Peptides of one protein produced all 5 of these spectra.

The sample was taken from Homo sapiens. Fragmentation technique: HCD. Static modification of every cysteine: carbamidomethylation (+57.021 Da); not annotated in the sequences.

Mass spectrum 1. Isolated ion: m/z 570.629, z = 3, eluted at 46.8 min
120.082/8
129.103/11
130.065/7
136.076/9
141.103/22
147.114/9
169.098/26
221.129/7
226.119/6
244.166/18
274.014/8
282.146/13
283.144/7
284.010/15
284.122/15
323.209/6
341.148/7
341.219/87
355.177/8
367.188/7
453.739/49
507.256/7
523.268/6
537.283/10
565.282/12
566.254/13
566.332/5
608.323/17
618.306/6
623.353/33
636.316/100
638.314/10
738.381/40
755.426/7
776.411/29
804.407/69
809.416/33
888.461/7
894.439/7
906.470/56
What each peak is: 147.11 is y1 +K, 244.17 is y2 +P, 341.22 is y3 +P, 566.33 is y5 +PQ, 623.35 is y6 +G, 738.38 is y7 +D, 809.42 is y8 +A, 906.47 is y9 +P, 453.74 is y9(2+), 282.15 is b3 +PPS, 565.28 is b5 +PW, 636.32 is b6 +A, 804.41 is b8 +PA, 129.10 is y1-H2O, 323.21 is y3-H2O, 888.46 is y9-H2O, 618.31 is b6-H2O, 537.28 is a5, 608.32 is a6, 776.41 is a8, 141.10 is internal AP-CO, 169.10 is internal AP, 226.12 is internal PQ, 341.15 is internal PADG, 355.18 is internal PWA, 523.27 is internal PWAPA
Suggested sequence: PPSPWAPAPADGPQPPK
How sure: near certain, 99%

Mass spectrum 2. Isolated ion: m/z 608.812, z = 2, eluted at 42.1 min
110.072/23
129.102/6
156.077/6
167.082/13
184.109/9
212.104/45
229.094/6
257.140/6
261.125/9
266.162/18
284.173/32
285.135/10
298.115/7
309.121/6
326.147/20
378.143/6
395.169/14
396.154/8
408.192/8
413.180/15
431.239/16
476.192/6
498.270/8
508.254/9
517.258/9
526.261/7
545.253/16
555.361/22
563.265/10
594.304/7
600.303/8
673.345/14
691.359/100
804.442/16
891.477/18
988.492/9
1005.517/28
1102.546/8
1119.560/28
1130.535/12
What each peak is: 284.17 is y2 +HK, 431.24 is y3 +F, 594.30 is y4 +Y, 691.36 is y5 +P, 804.44 is y6 +L, 891.48 is y7 +S, 1005.52 is y8 +N, 1119.56 is y9 +N, 212.10 is b2 +PN, 326.15 is b3 +N, 413.18 is b4 +S, 526.26 is b5 +L, 129.10 is y1-H2O, 266.16 is y2-H2O, 988.49 is y8-NH3, 309.12 is b3-NH3, 395.17 is b4-H2O, 396.15 is b4-NH3, 508.25 is b5-H2O, 184.11 is a2, 498.27 is a5, 600.30 is parent-NH3(2+), 229.09 is internal NN, 257.14 is internal FH-CO, 261.13 is internal PY, 285.14 is internal FH, 408.19 is internal PYF, 545.25 is internal PYFH, 110.07 is imm. H
Suggested sequence: PNNSLPYFHK
How sure: near certain, 99%

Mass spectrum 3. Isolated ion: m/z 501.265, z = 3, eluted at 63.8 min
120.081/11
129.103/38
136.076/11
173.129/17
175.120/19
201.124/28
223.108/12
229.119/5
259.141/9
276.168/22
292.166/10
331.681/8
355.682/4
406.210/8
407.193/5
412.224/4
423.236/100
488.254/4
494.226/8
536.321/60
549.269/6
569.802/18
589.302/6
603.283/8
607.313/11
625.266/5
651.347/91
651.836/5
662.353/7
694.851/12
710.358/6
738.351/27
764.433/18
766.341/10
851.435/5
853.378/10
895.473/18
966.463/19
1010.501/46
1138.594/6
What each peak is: 175.12 is y1 +R, 276.17 is y2 +T, 423.24 is y3 +F, 536.32 is y4 +I, 651.35 is y5 +D, 764.43 is y6 +L, 895.47 is y7 +M, 1010.50 is y8 +D, 1138.59 is y9 +K, 569.80 is y9(2+), 694.85 is y11(2+) +SY, 201.12 is b2 +LS, 607.31 is b5 +YKD, 738.35 is b6 +M, 851.44 is b7 +L, 966.46 is b8 +D, 259.14 is y2-NH3, 406.21 is y3-NH3, 589.30 is b5-H2O, 173.13 is a2, 710.36 is a6, 229.12 is internal LD, 292.17 is internal YK, 407.19 is internal YKD, 488.25 is internal KDML, 494.23 is internal SYKD, 120.08 is imm. F, 136.08 is imm. Y
Suggested sequence: LSYKDMLDIFTR
How sure: near certain, 99%

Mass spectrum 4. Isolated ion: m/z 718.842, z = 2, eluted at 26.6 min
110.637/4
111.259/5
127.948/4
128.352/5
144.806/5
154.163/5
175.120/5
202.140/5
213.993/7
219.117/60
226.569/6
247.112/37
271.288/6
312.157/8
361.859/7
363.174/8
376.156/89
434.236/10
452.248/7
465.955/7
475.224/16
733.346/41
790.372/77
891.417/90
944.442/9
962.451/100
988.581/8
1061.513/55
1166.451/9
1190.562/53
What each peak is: 175.12 is y1 +R, 434.24 is y4 +SAT, 733.35 is y7 +PSD, 790.37 is y8 +G, 891.42 is y9 +T, 962.45 is y10 +A, 1061.51 is y11 +V, 1190.56 is y12 +E, 247.11 is b2 +M[+15.9949]V, 376.16 is b3 +E, 475.22 is b4 +V, 944.44 is y10-H2O, 312.16 is b3-CH4SO, 219.12 is a2
Suggested sequence: M[+15.9949]VEVATGPSDSATR
How sure: near certain, 99%

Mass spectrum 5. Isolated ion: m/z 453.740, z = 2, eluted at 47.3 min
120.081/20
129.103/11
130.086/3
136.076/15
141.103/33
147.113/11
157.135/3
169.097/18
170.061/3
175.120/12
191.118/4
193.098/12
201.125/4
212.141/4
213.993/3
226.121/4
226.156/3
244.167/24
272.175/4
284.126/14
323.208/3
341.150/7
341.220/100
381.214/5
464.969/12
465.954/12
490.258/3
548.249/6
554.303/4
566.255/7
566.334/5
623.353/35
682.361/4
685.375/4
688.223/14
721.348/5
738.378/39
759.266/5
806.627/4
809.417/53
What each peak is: 147.11 is y1 +K, 244.17 is y2 +P, 341.22 is y3 +P, 566.33 is y5 +PQ, 623.35 is y6 +G, 738.38 is y7 +D, 809.42 is y8 +A, 169.10 is b2 +PA, 284.13 is b3 +D, 341.15 is b4 +G, 566.26 is b6 +PQ, 129.10 is y1-H2O, 130.09 is y1-NH3, 226.16 is y2-H2O, 323.21 is y3-H2O, 721.35 is y7-NH3, 548.25 is b6-H2O, 141.10 is a2, 226.12 is internal PQ
Suggested sequence: PADGPQPPK
How sure: near certain, 99%

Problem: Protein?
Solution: Signal peptide peptidase-like 2B (SPPL2B, Q8TCT7).

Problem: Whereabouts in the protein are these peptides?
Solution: LSYKDMLDIFTR (143-154), PNNSLPYFHK (282-291), MVEVATGPSDSATR (377-390), PPSPWAPAPADGPQPPK (509-525), PADGPQPPK (517-525).

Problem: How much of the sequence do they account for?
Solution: Covered residues: 53/592 (9%).